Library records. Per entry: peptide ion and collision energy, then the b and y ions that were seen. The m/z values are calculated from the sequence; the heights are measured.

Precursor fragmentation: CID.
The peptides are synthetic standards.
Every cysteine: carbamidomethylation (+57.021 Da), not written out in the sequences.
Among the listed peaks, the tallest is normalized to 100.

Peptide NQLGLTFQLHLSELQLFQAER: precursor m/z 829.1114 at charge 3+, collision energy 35
[243.11,3] <b2>
[304.16,3] <y2>
[356.19,8] <b3>
[375.20,7] <y3>
[413.21,4] <b4>
[502.78,3] <y8++>
[503.26,10] <y4>
[526.30,4] <b5>
[567.30,2] <y9++>
[576.81,2] <b10++>
[610.82,4] <y10++>
[627.35,2] <b6>
[633.35,2] <b11++>
[650.33,26] <y5>
[667.36,2] <y11++>
[676.87,2] <b12++>
[735.89,6] <y12++>
[741.39,9] <b13++>
[763.41,25] <y6>
[774.41,5] <b7>
[792.43,10] <y13++>
[797.93,18] <b14++>
[856.46,6] <y14++>
[861.96,18] <b15++>
[891.47,12] <y7>
[902.47,4] <b8>
[918.50,32] <b16++>
[929.99,19] <y15++>
[980.52,32] <y16++>
[992.04,15] <b17++>
[1004.55,5] <y8>
[1015.56,15] <b9>
[1037.06,14] <y17++>
[1065.57,100] <y18++>
[1091.59,13] <b19++>
[1122.11,97] <y19++>
[1133.59,3] <y9>
[1152.62,3] <b10>
[1156.11,14] <b20++>
[1220.63,3] <y10>
[1265.70,1] <b11>
[1333.71,2] <y11>
[1481.77,2] <b13>
[1594.86,1] <b14>

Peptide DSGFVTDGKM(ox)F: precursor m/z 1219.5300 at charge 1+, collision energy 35
[407.16,4] <b4>
[498.24,26] <y4>
[613.27,9] <y5>
[714.31,21] <y6>
[722.30,7] <b7>
[813.38,10] <y7>
[907.42,29] <b9>
[1017.47,16] <y9>
[1054.45,100] <b10>
[1104.50,52] <y10>

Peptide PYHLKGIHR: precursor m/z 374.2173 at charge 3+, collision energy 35
[156.59,2] <y2++>
[175.12,14] <y1>
[213.13,1] <y3++>
[241.65,7] <y4++>
[256.14,1] <b4++>
[261.12,9] <b2>
[305.69,8] <y5++>
[312.18,12] <y2>
[320.18,33] <b5++>
[348.70,5] <b6++>
[362.23,30] <y6++>
[398.18,12] <b3>
[405.24,5] <b7++>
[425.26,6] <y3>
[430.76,100] <y7++>
[473.77,18] <b8++>
[482.28,41] <y4>
[511.27,11] <b4>
[512.30,81] <y8++>
[610.38,8] <y5>
[639.36,3] <b5>
[723.46,3] <y6>

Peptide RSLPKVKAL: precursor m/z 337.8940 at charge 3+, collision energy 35
[122.57,3] <b2++>
[132.10,20] <y1>
[203.14,9] <y2>
[215.65,4] <y4++>
[227.64,6] <b4++>
[244.14,10] <b2>
[279.70,5] <y5++>
[291.69,7] <b5++>
[328.23,49] <y6++>
[331.23,10] <y3>
[341.22,3] <b6++>
[357.22,100] <b3>
[384.77,4] <y7++>
[405.27,49] <b7++>
[428.29,2] <y8++>
[430.30,51] <y4>
[440.79,31] <b8++>
[454.28,7] <b4>
[558.40,11] <y5>
[582.37,10] <b5>
[655.45,5] <y6>
[681.44,10] <b6>

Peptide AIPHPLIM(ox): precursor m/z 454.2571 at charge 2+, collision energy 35
[166.05,8] <y1>
[185.13,25] <b2>
[279.14,2] <y2>
[362.20,74] <y6++>
[419.24,4] <b4>
[489.27,5] <y4>
[629.38,2] <b6>
[723.39,100] <y6>
[742.46,13] <b7>

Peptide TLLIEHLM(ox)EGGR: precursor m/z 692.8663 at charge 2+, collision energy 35
[215.14,14] <b2>
[289.16,11] <y3>
[328.22,29] <b3>
[408.20,14] <y7++>
[418.20,9] <y4>
[441.31,9] <b4>
[472.72,6] <y8++>
[529.26,34] <y9++>
[565.24,31] <y5>
[570.35,6] <b5>
[577.30,3] <b10++>
[585.80,100] <y10++>
[605.81,3] <b11++>
[642.34,20] <y11++>
[678.32,34] <y6>
[707.41,14] <b6>
[815.38,71] <y7>
[820.49,26] <b7>
[944.43,94] <y8>
[967.53,9] <b8>
[1057.51,37] <y9>
[1096.57,11] <b9>
[1170.59,14] <y10>

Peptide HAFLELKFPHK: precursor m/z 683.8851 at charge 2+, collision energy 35
[209.10,30] <b2>
[284.17,16] <y2>
[299.65,50] <b5++>
[356.17,23] <b3>
[381.22,43] <y3>
[385.24,4] <y6++>
[469.26,25] <b4>
[493.78,4] <b8++>
[506.30,4] <y8++>
[528.29,70] <y4>
[542.30,9] <b9++>
[579.84,9] <y9++>
[598.30,55] <b5>
[610.83,70] <b10++>
[615.36,32] <y10++>
[656.39,48] <y5>
[711.38,45] <b6>
[769.47,54] <y6>
[839.48,75] <b7>
[898.51,43] <y7>
[986.55,43] <b8>
[1011.60,50] <y8>
[1083.60,7] <b9>
[1158.67,100] <y9>
[1220.66,16] <b10>
[1229.70,11] <y10>